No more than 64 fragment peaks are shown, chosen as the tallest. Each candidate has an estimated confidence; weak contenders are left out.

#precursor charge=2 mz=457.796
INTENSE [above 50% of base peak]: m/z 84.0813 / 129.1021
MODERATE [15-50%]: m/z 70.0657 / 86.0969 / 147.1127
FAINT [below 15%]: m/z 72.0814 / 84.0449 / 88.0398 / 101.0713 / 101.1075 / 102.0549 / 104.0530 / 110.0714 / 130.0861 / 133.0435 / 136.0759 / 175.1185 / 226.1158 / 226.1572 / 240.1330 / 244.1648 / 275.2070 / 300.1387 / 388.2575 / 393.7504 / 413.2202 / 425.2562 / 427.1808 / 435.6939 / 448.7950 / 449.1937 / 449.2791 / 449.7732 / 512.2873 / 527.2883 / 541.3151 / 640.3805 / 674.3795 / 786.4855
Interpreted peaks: 147.1127 [y1 +K], 275.2070 [y2 +K], 786.4855 [y7], 393.7504 [y7(2+)], 226.1572 [b2 +KP], 541.3151 [b5 +MAL], 640.3805 [b6 +V], 129.1021 [y1-18], 130.0861 [y1-17], 101.1075 [a1], 448.7950 [prec-18(2+)], 449.2791 [prec-17(2+)], 300.1387 [internal PMA], 413.2202 [internal PMAL], 512.2873 [internal PMALV], 70.0657 [Imm-P], 72.0814 [Imm-V], 84.0813 [Imm-K-17], 86.0969 [Imm-L/I], 104.0530 [Imm-M]
Interpretation: KPMALVKK (confidence 0.98)
Modified residues: none; Molecular formula: C42H79N11O9S; Intensity explained: 81%; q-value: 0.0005

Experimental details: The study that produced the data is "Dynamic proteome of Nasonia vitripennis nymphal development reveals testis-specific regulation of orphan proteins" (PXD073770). The sample was prepared from Nasonia vitripennis. Proteolysis was carried out with trypsin. Instrument of acquisition: Q Exactive HF.